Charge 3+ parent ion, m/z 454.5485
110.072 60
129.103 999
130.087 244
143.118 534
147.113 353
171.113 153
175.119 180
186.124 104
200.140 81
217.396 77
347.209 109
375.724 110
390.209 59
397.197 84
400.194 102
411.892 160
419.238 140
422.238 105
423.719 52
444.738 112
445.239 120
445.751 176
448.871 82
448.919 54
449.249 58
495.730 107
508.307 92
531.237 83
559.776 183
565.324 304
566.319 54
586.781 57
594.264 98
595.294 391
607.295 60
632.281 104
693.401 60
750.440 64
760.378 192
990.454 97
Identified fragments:
* 110.072 = immonium H
* 175.119 = y1
* 448.871 = prec-NH3+++
* 594.264 = b10++
Match: REFDRHSGSDR
Estimated confidence: uncertain

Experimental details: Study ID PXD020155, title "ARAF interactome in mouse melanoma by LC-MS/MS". Sample origin: Mus musculus. Sample details: strain: NRAS-mutated mouse melanoma cells; material: cultured melanoma cells; medium: HAM F-12 with 10% fetal bovine serum; extract: anti-ARAF immunoprecipitation, on-bead tryptic digest. The digest was prepared with trypsin. The instrument was Q Exactive HF-X, and the fragmentation method was HCD.